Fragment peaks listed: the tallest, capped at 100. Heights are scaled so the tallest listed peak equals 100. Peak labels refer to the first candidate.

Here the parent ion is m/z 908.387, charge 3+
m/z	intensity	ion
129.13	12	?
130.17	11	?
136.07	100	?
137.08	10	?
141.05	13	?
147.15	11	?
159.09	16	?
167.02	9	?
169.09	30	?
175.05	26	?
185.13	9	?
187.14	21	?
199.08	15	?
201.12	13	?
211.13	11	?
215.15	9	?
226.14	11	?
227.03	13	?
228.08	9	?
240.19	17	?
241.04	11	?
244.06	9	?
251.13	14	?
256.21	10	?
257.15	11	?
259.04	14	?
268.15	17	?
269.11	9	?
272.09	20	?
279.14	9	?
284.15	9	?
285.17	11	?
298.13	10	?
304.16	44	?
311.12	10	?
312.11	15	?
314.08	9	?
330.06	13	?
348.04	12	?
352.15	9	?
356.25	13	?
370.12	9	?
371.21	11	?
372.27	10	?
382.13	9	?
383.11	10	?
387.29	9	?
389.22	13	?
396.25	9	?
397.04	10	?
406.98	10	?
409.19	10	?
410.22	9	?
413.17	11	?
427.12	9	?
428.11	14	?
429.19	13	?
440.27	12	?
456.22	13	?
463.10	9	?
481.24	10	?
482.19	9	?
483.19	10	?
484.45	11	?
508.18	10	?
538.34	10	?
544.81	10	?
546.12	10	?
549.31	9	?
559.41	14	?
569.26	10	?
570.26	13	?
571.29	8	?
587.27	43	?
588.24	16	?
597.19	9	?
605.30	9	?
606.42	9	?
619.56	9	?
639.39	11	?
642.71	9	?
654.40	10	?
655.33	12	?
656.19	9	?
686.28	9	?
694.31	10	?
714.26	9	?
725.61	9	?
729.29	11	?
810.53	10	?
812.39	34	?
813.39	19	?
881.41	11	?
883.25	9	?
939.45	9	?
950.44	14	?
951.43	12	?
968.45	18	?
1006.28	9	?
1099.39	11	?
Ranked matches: unassigned
Measured neutral mass: 2722.139 Da

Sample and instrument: The biological source of the sample is Mus musculus. Acquired on Orbitrap Fusion Lumos. Fragments were measured at unit resolution, so match them within 0.5 m/z.